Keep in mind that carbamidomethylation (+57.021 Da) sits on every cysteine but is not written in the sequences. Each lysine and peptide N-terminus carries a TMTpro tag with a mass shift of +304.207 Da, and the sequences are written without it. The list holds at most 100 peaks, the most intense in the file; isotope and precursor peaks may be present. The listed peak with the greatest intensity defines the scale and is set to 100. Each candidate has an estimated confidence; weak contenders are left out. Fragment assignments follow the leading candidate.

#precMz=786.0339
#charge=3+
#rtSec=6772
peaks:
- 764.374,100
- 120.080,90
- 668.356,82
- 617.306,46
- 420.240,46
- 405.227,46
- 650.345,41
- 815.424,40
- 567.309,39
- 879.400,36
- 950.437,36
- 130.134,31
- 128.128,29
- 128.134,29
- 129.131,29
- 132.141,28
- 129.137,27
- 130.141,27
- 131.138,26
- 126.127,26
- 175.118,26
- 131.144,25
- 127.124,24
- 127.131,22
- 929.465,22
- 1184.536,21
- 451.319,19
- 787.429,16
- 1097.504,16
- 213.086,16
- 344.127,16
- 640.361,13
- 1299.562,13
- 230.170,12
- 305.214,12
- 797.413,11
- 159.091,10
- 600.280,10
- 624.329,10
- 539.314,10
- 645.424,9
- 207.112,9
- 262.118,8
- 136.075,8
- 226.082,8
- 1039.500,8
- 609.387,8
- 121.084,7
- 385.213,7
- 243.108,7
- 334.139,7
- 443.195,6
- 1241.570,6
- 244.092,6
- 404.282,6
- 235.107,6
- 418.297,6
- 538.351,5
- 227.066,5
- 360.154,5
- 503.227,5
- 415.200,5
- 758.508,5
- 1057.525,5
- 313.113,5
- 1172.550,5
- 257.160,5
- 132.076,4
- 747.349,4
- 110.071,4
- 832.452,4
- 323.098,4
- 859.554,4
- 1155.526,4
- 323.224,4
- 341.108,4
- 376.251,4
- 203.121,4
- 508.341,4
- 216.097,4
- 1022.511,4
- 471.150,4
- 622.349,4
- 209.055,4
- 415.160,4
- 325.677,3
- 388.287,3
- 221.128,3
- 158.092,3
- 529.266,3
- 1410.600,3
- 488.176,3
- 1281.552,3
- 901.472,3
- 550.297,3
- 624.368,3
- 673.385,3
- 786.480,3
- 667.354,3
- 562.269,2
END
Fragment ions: 175.118 [y1], 405.227 [y3], 617.306 [y5], 764.374 [y6], 879.400 [y7], 950.437 [y8], 1097.504 [y9], 1184.536 [y10], 1299.562 [y11], 420.240 [b1], 567.309 [b2], 668.356 [b3], 815.424 [b4], 929.465 [b5], 1057.525 [b6], 1172.550 [b7], 158.092 [y1-NH3], 257.160 [y2-NH3], 503.227 [y4-NH3], 600.280 [y5-NH3], 747.349 [y6-NH3], 1281.552 [y11-H2O], 1410.600 [y12-NH3], 650.345 [b3-H2O], 797.413 [b4-H2O], 1155.526 [b7-NH3], 1241.570 [b8-H2O], 539.314 [a2], 640.361 [a3], 787.429 [a4], 901.472 [a5], 207.112 [SF-CO internal], 213.086 [PD internal], 216.097 [QD-CO internal], 235.107 [SF internal], 243.108 [NQ internal], 244.092 [QD internal], 262.118 [FN internal], 334.139 [FAD internal], 344.127 [PDM internal], 360.154 [DFP internal], 443.195 [PDMV internal], 120.080 [imm(F)], 305.214 [tag ion], 126.127 [reporter ion], 127.124 [reporter ion], 127.131 [reporter ion], 128.128 [reporter ion], 128.134 [reporter ion], 129.131 [reporter ion], 129.137 [reporter ion], 130.134 [reporter ion], 130.141 [reporter ion], 131.138 [reporter ion], 131.144 [reporter ion], 132.141 [reporter ion], 121.084 [imm(F) 13C]
Suggested sequence: DFTFNQDSFADFPDMVR
Estimated probability: 0.99
Modifications: only the fixed ones; Molecular formula: C100[13C]7H151N23[15N]2O33S; Monoisotopic mass: 2355.0802 Da; Precursor mass error: -0.2 ppm; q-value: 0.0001; Measured neutral mass: 2355.080 Da; Order not shown by the fragments: P13-D14, M15-V16
Further peaks fit a co-eluting peptide: VLQLTSWDEDAWASK, charge 3, m/z 786.43; its peaks: 451.319 [y1], 538.351 [y2], 609.387 [y3], 645.424 [b3], 758.508 [b4], 859.554 [b5]

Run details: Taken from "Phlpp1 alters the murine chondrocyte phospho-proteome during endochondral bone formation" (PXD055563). Sample source (organism): Mus musculus. Proteolysis: trypsin. MS/MS acquired on Orbitrap Fusion Lumos.